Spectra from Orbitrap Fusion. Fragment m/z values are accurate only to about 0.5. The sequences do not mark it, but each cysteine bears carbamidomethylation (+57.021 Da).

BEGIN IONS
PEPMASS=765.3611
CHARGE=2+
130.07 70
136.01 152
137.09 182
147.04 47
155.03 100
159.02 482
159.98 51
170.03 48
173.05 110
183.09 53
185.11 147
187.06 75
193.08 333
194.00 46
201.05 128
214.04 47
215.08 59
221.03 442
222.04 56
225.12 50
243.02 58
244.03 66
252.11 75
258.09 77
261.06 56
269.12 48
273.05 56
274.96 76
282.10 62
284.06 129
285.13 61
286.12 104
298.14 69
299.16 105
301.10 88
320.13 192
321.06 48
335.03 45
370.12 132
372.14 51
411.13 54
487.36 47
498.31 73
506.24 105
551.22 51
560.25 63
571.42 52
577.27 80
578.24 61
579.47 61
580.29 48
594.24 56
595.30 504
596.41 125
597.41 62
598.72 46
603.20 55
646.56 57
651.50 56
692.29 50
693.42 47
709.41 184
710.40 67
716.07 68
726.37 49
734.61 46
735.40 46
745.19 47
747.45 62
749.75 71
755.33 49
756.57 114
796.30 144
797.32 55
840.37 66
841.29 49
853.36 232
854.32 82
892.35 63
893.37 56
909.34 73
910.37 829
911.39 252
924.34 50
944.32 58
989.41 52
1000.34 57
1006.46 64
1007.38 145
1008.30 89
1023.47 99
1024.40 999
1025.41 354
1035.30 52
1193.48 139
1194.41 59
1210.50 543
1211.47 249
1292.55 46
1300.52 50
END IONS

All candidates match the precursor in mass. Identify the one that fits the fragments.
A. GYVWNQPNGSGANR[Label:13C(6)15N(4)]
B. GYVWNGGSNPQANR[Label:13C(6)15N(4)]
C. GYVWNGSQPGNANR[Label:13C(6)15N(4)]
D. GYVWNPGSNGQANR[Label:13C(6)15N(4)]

Final answer: B, GYVWNGGSNPQANR[Label:13C(6)15N(4)]. Matched b and y ions: 10 for A, 15 for B, 12 for C and 11 for D.

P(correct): 99%
Assigned peaks: immonium Y 136.01 | immonium W 159.02 | y1 185.11 | a2 193.08 | b2 221.03 | y2-NH3 282.10 | y2 299.16 | b3 320.13 | y3 370.12 | y4 498.31 | b4 506.24 | y5-H2O 577.27 | y5 595.30 | y5 M+1 596.41 | b5-NH3 603.20 | y6-NH3 692.29 | y6 709.41 | y6 M+1 710.40 | precursor-H2O++ 756.57 | y7 796.30 | y7 M+1 797.32 | y8 853.36 | y8 M+1 854.32 | y9-H2O 892.35 | y9 910.37 | y9 M+1 911.39 | y10-H2O 1006.46 | y10-NH3 1007.38 | y10-NH3 M+1 1008.30 | y10 1024.40 | y10 M+1 1025.41 | y11-NH3 1193.48 | y11-NH3 M+1 1194.41 | y11 1210.50 | y11 M+1 1211.47 | y12-NH3 1292.55